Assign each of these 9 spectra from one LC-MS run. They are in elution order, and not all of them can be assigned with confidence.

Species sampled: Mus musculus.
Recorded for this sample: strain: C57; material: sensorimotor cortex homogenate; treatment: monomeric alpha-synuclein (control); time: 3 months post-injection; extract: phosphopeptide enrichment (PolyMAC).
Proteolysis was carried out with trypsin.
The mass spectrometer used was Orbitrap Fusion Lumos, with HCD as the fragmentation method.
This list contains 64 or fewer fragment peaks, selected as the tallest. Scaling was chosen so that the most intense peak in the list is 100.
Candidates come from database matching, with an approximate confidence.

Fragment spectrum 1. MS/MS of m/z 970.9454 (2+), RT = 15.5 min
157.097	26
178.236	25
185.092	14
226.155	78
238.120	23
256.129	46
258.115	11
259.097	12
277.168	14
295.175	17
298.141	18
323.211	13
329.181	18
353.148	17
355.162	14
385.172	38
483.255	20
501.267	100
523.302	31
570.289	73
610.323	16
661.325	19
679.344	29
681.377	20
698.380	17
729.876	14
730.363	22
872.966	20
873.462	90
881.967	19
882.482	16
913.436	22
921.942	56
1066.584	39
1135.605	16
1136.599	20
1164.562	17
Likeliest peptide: SPAEPKS(ph)PATVKS(ph)PGEAK (confidence 90%)
Cleavages seen: 6 of 17; Protein match: Neurofilament heavy polypeptide (Nefh, P19246)
Identified fragments:
- 157.097: a2
- 185.092: b2
- 226.155: int. PK
- 238.120: b3-H2O
- 256.129: b3
- 298.141: int. PAE
- 329.181: y3-H2O
- 355.162: int. PGEA
- 385.172: b4
- 483.255: y5-H2O
- 501.267: y5
- 570.289: y6-H3PO4
- 610.323: b6
- 679.344: b7-H3PO4
- 698.380: y7-H3PO4
- 729.876: y14-H3PO4 2+
- 921.942: precursor-H3PO4 2+
- 1066.584: y11-H3PO4
- 1164.562: y11

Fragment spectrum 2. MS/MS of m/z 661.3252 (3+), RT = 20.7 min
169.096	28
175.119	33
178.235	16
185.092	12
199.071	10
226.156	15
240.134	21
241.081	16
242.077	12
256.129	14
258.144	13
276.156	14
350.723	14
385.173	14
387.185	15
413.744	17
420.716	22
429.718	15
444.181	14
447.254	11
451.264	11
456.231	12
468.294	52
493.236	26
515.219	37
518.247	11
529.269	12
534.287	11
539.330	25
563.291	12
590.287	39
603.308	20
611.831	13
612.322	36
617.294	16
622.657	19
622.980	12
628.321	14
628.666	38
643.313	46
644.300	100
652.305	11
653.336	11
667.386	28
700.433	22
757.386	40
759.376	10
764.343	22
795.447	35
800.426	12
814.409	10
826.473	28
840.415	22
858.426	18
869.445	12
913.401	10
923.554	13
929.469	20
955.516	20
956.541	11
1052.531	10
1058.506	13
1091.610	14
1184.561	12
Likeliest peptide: RSPSTDITAEGS(ph)PTKVQK (confidence 90%)
Cleavages seen: 7 of 17; Protein match: Potassium voltage-gated channel subfamily KQT member 5 (Kcnq5, Q9JK45)
Identified fragments:
- 258.144: y2-NH3
- 350.723: y6 2+
- 413.744: y8-H3PO4 2+
- 420.716: b8-H2O 2+
- 429.718: b8 2+
- 456.231: b9-H2O 2+
- 518.247: y9-H2O 2+
- 529.269: b5
- 628.666: precursor-H3PO4 3+
- 644.300: b6
- 700.433: y6
- 757.386: b7
- 826.473: y8-H3PO4
- 840.415: b8-H2O
- 858.426: b8
- 869.445: b17-H3PO4 2+
- 929.469: b9
- 955.516: y9-H3PO4
- 1058.506: b10
- 1184.561: b12-H3PO4

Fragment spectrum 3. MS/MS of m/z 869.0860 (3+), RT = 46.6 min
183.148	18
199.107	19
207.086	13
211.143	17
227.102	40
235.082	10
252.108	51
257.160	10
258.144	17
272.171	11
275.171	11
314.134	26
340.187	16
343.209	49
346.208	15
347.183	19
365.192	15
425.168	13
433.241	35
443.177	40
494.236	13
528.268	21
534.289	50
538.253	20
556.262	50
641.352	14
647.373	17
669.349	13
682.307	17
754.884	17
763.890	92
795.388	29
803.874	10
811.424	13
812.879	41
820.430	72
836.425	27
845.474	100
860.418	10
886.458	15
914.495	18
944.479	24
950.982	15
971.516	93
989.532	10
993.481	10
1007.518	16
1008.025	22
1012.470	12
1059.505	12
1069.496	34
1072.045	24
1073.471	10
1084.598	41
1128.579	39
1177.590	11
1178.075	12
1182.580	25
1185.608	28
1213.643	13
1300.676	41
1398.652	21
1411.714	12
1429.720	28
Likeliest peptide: HNIEIEYVPRKS(ph)DAGISSADAPR (confidence 90%)
Cleavages seen: 7 of 22; Protein match: Leucine-rich repeat and immunoglobulin-like domain-containing nogo receptor-interacting protein 1 (Lingo1, Q9D1T0)
Identified fragments:
- 235.082: b2-NH3
- 252.108: b2
- 258.144: int. GIS
- 272.171: y2
- 343.209: y3
- 347.183: b3-H2O
- 365.192: b3
- 494.236: b4
- 836.425: precursor-H3PO4 3+
- 886.458: y17-H3PO4 2+
- 944.479: y10
- 950.982: y18-H3PO4 2+
- 1007.518: y19-H3PO4 2+
- 1008.025: y19-H3PO4 2+ iso1
- 1059.505: y11
- 1072.045: y20-H3PO4 2+
- 1128.579: y21-H3PO4 2+
- 1185.608: y22-H3PO4 2+

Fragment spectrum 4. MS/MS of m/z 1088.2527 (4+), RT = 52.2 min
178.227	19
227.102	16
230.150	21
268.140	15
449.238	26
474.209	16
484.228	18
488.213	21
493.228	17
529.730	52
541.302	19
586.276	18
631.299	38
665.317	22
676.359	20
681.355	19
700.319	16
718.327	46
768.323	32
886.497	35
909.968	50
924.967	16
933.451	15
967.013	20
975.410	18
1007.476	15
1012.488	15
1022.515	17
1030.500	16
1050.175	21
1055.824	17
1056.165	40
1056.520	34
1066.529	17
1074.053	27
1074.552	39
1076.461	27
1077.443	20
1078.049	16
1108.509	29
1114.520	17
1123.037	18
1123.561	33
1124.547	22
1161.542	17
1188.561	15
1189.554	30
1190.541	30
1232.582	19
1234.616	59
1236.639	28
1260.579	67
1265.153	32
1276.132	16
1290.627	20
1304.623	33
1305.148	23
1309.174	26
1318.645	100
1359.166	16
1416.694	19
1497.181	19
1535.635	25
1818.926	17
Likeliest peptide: (pyro)-QRPHESPC(cam)TLAC(cam)DTSGPEVSQIPC(cam)RPQPQS(ph)PLGSQEKK (confidence 90%)
Cleavages seen: 12 of 37; Protein match: BTB/POZ domain-containing protein 8 (Btbd8, D3YUB6)
Identified fragments:
- 227.102: int. PE
- 268.140: b2
- 474.209: b12 3+
- 488.213: b8 2+
- 529.730: b9-H2O 2+
- 586.276: b10-H2O 2+
- 631.299: b5
- 676.359: y6
- 700.319: b6-H2O
- 718.327: b6
- 768.323: b13 2+
- 886.497: y8
- 909.968: y16-H3PO4 2+
- 975.410: b8
- 1074.053: y19-H3PO4 2+
- 1074.552: y19-H3PO4 2+ iso1
- 1076.461: b9
- 1114.520: y19-NH3 2+
- 1123.037: y19 2+
- 1161.542: a10
- 1189.554: b10
- 1232.582: a11
- 1236.639: y22-H3PO4 2+
- 1260.579: b11
- 1265.153: y23-H3PO4 2+
- 1305.148: y23-H2O 2+
- 1359.166: y25-H3PO4 2+
- 1416.694: y26-H3PO4 2+
- 1535.635: b13
- 1818.926: y16-H3PO4

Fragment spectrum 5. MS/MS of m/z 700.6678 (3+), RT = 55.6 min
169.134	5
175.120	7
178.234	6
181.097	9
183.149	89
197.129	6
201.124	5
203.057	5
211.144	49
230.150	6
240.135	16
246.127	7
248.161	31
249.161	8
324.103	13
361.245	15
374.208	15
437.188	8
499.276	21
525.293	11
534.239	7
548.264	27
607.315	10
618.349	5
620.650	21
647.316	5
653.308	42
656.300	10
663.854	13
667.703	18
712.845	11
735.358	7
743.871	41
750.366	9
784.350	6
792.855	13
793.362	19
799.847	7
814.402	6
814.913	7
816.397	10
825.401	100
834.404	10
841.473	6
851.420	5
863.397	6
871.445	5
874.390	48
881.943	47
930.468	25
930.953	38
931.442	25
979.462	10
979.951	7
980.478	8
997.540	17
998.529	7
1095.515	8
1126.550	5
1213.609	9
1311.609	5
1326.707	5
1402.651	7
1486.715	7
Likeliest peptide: AAPLYC(cam)LSEPRGS(ph)QELTK (confidence 99%)
Cleavages seen: 10 of 17; Protein match: Junctional cadherin 5-associated protein (Jcad, Q5DTX6)
Identified fragments:
- 183.149: int. PL-CO
- 201.124: int. LS
- 211.144: int. PL
- 230.150: y2-H2O
- 240.135: b3
- 248.161: y2
- 324.103: int. YC(cam)
- 361.245: y3
- 374.208: int. PLY
- 437.188: int. LYC(cam)
- 499.276: y9-H3PO4 2+
- 534.239: int. PLYC(cam)
- 548.264: y9 2+
- 607.315: y11-H3PO4 2+
- 618.349: y5
- 653.308: y16 3+
- 656.300: y11 2+
- 663.854: y12-H3PO4 2+
- 712.845: y12 2+
- 743.871: y13-H3PO4 2+
- 784.350: y13-NH3 2+
- 792.855: y13 2+
- 793.362: y13 2+ iso1
- 825.401: y14-H3PO4 2+
- 874.390: y14 2+
- 881.943: y15-H3PO4 2+
- 930.468: y16-H3PO4 2+
- 979.462: y16 2+
- 997.540: y9-H3PO4
- 1095.515: y9
- 1213.609: y11-H3PO4
- 1311.609: y11
- 1326.707: y12-H3PO4

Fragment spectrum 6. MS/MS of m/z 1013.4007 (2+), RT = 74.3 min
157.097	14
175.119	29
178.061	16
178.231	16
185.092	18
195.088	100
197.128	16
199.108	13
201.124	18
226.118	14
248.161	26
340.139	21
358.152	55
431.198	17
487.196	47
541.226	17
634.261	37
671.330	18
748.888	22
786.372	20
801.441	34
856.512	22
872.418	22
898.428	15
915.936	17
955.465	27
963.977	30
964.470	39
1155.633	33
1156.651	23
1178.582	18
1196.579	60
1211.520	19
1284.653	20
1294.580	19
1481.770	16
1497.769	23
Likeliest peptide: GHYEFPVVDDLS(ph)S(ph)GDTK (confidence 85%); alternatively another sequence or form (confidence 15%)
Cleavages seen: 5 of 16
Identified fragments:
- 195.088: b2
- 248.161: y2
- 340.139: b3-H2O
- 358.152: b3
- 487.196: b4
- 634.261: b5

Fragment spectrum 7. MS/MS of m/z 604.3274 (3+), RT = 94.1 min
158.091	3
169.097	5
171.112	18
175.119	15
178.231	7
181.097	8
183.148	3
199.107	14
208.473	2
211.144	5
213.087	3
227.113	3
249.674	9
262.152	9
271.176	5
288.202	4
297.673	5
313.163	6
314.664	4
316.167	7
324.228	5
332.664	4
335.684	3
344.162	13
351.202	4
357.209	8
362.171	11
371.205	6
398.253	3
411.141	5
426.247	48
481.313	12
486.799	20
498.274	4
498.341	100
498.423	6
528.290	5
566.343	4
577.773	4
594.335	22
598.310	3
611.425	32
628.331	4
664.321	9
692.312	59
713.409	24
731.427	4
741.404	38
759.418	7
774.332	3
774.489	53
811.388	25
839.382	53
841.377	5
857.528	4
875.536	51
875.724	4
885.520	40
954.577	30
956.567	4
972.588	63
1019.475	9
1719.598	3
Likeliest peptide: SRS(ph)LPAFPTYLPLIR (confidence 85%); alternatively S(ph)RSLPAFPTYLPLIR (confidence 15%)
Cleavages seen: 9 of 14; Protein match: Lysosomal-trafficking regulator (Lyst, P97412)
Identified fragments (top candidate):
- 158.091: y1-NH3
- 169.097: int. PA
- 171.112: int. PT-CO
- 175.119: y1
- 181.097: int. PT-H2O
- 183.148: int. LP-CO
- 199.107: int. PT
- 211.144: int. LP
- 227.113: b2-NH3
- 249.674: y4 2+
- 262.152: b5-H3PO4 2+
- 271.176: y2-NH3
- 288.202: y2
- 297.673: b6-H3PO4 2+
- 313.163: b3-H3PO4
- 316.167: int. PAF
- 324.228: int. LPL
- 344.162: int. PTY-H2O
- 362.171: int. PTY
- 371.205: b7-H3PO4 2+
- 411.141: b3
- 426.247: b4-H3PO4
- 481.313: y4-NH3
- 486.799: y8 2+
- 498.341: y4
- 594.335: b6-H3PO4
- 611.425: y5
- 664.321: a6
- 692.312: b6
- 741.404: b7-H3PO4
- 774.489: y6
- 811.388: a7
- 839.382: b7
- 857.528: y7-H2O
- 875.536: y7
- 954.577: y8-H2O
- 972.588: y8
- 1019.475: b9-H2O

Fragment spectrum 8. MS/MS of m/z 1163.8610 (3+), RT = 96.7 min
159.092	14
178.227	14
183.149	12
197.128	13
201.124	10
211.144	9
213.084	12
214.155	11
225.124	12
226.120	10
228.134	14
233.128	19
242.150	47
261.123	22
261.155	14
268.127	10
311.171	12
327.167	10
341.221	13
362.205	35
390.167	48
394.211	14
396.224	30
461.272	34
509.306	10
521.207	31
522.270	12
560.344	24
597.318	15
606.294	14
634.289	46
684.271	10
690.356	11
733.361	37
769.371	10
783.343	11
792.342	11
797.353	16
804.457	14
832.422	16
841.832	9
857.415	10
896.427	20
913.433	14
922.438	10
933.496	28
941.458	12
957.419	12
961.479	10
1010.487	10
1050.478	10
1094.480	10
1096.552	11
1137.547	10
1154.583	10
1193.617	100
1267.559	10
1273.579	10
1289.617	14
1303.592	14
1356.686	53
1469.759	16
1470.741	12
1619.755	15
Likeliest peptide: LQSTEFS(ph)PSGSEAGS(ph)PGLQIYPYEMLVVTNK (confidence 40%); alternatively LQS(ph)TEFSPSGSEAGS(ph)PGLQIYPYEMLVVTNK (confidence 10%); alternatively LQS(ph)TEFS(ph)PSGSEAGSPGLQIYPYEMLVVTNK (confidence 10%); alternatively another sequence or form (confidence 40%)
Identified fragments (top candidate):
- 214.155: a2
- 225.124: b2-NH3
- 242.150: b2
- 261.155: y2
- 311.171: b3-H2O
- 362.205: y3
- 390.167: int. PYE
- 396.224: int. PGLQ
- 461.272: y4
- 509.306: int. PGLQI
- 521.207: int. PYEM
- 560.344: y5
- 597.318: y10 2+
- 634.289: int. PYEML
- 733.361: int. PYEMLV
- 804.457: y7
- 933.496: y8
- 1096.552: y9
- 1193.617: y10
- 1303.592: b13-H3PO4
- 1356.686: y11
- 1469.759: y12

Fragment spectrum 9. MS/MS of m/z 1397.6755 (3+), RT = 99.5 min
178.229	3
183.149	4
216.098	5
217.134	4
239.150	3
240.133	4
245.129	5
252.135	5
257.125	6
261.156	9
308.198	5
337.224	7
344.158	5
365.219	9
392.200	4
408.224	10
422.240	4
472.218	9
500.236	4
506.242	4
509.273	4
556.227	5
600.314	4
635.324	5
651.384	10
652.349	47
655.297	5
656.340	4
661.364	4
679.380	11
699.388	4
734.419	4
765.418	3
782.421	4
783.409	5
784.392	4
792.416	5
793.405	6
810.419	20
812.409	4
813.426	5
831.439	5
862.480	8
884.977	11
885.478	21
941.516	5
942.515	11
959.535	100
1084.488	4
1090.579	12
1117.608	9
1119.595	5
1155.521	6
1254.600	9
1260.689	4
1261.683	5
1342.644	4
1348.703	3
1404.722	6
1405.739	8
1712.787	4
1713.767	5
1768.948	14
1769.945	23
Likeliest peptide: SQQQKPEEEAVSSSQS(ph)PTATEIPGPLGSGLMPPLPFFNK (confidence 55%); alternatively SQQQKPEEEAVS(ph)SSQSPTATEIPGPLGSGLMPPLPFFNK (confidence 10%); alternatively SQQQKPEEEAVSS(ph)SQSPTATEIPGPLGSGLMPPLPFFNK (confidence 10%); alternatively SQQQKPEEEAVSSS(ph)QSPTATEIPGPLGSGLMPPLPFFNK (confidence 10%)
Protein match: Reticulon-1 (Rtn1, Q8K0T0)
Identified fragments (top candidate):
- 216.098: b2
- 217.134: int. PF-CO
- 245.129: int. PF
- 252.135: int. PGP
- 257.125: int. QQ
- 261.156: y2
- 308.198: int. PPL
- 344.158: b3
- 365.219: int. IPGP
- 392.200: int. PFF
- 408.224: y3
- 422.240: int. PGPLG
- 472.218: b4
- 500.236: int. PTATE
- 506.242: int. PFFN
- 509.273: int. PGPLGS
- 556.227: int. PEEEA
- 600.314: b5
- 635.324: y5-NH3
- 652.349: y5
- 655.297: int. PEEEAV
- 699.388: int. PPLPFF
- 765.418: y6
- 862.480: y7
- 884.977: y17 2+
- 885.478: y17 2+ iso1
- 941.516: y18 2+
- 942.515: y8-NH3
- 959.535: y8
- 1084.488: b9
- 1090.579: y9
- 1155.521: b10
- 1254.600: b11
- 1260.689: y11
- 1261.683: y11 iso1
- 1404.722: y13
- 1712.787: b16-H3PO4
- 1713.767: b33 2+
- 1768.948: y17
- 1769.945: y17 iso1